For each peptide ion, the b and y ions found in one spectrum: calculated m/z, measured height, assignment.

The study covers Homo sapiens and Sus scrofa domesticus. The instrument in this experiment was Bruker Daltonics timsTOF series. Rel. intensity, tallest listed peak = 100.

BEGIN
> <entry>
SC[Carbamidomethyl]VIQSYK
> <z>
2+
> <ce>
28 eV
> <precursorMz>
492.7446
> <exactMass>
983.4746
mass/charge, height %, assignment
638.351, 100, y5
737.419, 60, y6
675.313, 51, b6
397.208, 47, y3
525.267, 46, y4
347.138, 40, b3
END

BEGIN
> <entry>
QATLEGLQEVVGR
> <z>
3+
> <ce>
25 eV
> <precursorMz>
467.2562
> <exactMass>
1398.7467
mass/charge, height %, assignment
687.378, 100, y6
331.209, 94, y3
559.320, 80, y5
713.383, 75, b7
430.277, 73, y4
600.299, 73, b6
841.441, 70, b8
857.484, 43, y8
END

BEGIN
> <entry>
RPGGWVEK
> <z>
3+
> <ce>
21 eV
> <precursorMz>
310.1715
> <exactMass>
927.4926
mass/charge, height %, assignment
375.224, 100, y3
311.183, 55, b3
276.155, 49, y2
368.204, 38, b4
554.283, 34, b5
254.161, 28, b2
561.303, 25, y4
675.346, 20, y6
618.325, 13, y5
END

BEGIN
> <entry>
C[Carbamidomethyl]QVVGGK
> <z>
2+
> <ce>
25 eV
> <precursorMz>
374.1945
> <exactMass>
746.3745
mass/charge, height %, assignment
388.165, 100, b3
261.156, 74, y3
289.096, 71, b2
459.293, 67, y5
587.351, 53, y6
360.224, 50, y4
487.233, 36, b4
END

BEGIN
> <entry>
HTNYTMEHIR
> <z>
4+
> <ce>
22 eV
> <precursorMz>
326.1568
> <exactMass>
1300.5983
mass/charge, height %, assignment
425.262, 100, y3
554.305, 91, y4
685.345, 65, y5
393.700, 37, y6^2
239.114, 32, b2
439.179, 28, b7^2
343.176, 26, y5^2
288.203, 23, y2
353.157, 19, b3
END

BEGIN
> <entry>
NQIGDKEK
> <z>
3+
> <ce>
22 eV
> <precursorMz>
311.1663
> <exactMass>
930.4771
mass/charge, height %, assignment
576.299, 100, y5
260.142, 58, y4^2
345.195, 52, y6^2
288.653, 50, y5^2
689.383, 32, y6
404.250, 32, y3
413.214, 32, b4
276.155, 31, y2
519.277, 28, y4
656.336, 24, b6
END